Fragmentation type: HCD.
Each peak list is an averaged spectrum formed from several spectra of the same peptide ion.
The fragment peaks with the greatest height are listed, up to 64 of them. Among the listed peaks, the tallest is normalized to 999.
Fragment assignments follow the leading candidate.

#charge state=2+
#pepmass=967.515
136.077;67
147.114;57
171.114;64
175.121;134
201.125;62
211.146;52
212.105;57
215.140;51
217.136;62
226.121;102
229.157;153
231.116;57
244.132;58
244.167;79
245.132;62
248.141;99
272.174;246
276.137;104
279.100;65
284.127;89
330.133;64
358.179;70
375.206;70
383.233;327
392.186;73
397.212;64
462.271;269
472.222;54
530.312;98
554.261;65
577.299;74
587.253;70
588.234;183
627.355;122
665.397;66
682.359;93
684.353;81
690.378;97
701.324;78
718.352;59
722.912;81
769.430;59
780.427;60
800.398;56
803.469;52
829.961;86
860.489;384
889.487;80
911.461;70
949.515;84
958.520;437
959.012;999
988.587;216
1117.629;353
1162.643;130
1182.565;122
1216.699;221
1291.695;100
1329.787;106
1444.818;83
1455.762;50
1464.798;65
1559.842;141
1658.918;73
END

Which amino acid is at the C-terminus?
Arginine, symbol R.

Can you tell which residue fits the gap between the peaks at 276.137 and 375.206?
The gap is 99.069, which matches valine (V), residue mass 99.068.

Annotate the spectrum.
y1 +R	175.121
y4 +SVT	462.271
y5 +D	577.299
y6 +L	690.378
y7 +L	803.469
y8 +G	860.489
y9 +K	988.587
y10 +E	1117.629
y11 +V	1216.699
y12 +L	1329.787
y12²⁺	665.397
y13 +D	1444.818
y13²⁺	722.912
b2 +QF	276.137
b3 +V	375.206
b6 +DDL	718.352
b3-NH3	358.179
b4-H2O	472.222
b5-H2O	587.253
b5-NH3	588.234
b6-NH3	701.324
b7-NH3	800.398
b13-NH3	1455.762
a2	248.141
parent-H2O²⁺	958.520
parent-NH3²⁺	959.012
internal GL	171.114
internal VT	201.125
internal VDD	330.133

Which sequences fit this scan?
QFVDDLVEKGLLDSVTR [very strong, 99%]

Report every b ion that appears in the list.
b2, b3 and b6.

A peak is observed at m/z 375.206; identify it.
m/z 375.206 is labelled b3, which refers to the first 3 residues (QFV), charge 1+.